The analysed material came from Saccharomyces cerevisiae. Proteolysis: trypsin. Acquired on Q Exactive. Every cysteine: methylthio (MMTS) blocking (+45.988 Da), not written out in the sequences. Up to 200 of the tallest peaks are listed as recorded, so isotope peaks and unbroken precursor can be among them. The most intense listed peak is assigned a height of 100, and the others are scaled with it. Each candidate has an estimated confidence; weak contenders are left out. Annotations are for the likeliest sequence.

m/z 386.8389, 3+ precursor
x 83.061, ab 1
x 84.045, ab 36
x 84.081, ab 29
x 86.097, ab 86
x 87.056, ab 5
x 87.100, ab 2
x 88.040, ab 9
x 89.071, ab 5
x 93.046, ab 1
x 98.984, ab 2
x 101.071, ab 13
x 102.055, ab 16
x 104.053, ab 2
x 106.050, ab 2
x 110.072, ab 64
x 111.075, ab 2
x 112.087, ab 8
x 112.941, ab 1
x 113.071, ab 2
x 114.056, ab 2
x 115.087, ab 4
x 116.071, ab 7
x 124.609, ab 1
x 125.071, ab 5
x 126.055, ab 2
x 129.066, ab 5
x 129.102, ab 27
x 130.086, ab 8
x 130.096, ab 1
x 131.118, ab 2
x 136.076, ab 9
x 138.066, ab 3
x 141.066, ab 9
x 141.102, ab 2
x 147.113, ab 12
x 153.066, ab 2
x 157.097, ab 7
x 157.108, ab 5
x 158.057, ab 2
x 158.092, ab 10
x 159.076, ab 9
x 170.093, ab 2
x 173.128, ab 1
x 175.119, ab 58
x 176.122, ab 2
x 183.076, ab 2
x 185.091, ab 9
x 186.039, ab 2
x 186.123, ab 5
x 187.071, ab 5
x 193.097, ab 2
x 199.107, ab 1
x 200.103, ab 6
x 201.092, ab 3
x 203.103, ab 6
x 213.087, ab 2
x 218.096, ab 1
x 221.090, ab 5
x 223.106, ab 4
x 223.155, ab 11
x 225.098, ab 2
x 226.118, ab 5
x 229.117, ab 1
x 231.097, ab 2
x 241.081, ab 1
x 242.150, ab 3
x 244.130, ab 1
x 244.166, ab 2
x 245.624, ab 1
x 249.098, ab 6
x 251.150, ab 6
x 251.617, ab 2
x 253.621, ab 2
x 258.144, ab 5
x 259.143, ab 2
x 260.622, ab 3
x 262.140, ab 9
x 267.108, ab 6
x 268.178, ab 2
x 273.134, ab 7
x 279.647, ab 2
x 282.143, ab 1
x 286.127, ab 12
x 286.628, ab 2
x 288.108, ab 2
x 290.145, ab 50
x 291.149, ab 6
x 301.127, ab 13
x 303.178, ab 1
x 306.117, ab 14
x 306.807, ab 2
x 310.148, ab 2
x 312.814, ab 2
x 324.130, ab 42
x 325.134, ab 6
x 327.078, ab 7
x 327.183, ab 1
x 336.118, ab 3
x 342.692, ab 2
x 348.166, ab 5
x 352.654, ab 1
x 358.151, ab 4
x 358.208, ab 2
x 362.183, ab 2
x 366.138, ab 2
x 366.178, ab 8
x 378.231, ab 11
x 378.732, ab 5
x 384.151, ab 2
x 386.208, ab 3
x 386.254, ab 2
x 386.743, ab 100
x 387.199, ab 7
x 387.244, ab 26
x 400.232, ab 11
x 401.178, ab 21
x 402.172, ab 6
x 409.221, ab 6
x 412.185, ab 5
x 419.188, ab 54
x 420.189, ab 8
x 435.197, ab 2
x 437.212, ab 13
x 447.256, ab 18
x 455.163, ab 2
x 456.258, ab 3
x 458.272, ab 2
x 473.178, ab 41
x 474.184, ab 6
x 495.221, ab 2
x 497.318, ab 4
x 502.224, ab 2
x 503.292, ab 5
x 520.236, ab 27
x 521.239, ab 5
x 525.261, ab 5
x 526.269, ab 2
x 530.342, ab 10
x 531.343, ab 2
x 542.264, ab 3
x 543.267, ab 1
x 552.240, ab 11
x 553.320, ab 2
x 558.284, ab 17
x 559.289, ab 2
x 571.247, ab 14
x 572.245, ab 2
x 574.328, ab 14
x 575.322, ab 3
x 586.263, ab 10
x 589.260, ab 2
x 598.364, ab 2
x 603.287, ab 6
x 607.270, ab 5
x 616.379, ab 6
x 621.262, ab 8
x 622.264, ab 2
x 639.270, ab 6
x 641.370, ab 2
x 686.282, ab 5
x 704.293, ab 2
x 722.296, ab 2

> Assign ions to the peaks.
y1: 175.12
y2: 290.15
y3: 419.19
y4: 520.24
y4++: 260.62
y5: 607.27
y6: 722.30
b2: 187.07
b3: 324.13
b4: 437.21
b5: 552.24
b6: 639.27
y1-H2O: 157.11
y1-NH3: 158.09
y3-H2O: 401.18
y3-H2O++: 201.09
y4-H2O: 502.22
y4-H2O++: 251.62
y5-H2O: 589.26
b3-H2O: 306.12
b6-H2O: 621.26
a2: 159.08
a4: 409.22
int TE-CO: 203.10
int TE-H2O: 213.09
int HI-CO: 223.16
int IN(deam): 229.12
int TE: 231.10
int EH-H2O: 249.10
int HI: 251.15
int EH: 267.11
int HIN(deam): 366.18
int EHIN(deam): 495.22
E-H2O immonium: 84.05
L/I immonium: 86.10
D immonium: 88.04
E immonium: 102.06
H immonium: 110.07
R-NH3 immonium: 112.09
L/I immonium isotope: 87.10
H immonium isotope: 111.08
y1 isotope: 176.12
y2 isotope: 291.15
b3 isotope: 325.13
y3 isotope: 420.19
y4 isotope: 521.24
b6-H2O isotope: 622.26

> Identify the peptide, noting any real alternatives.
GEHIN(deam)STEDR - 99%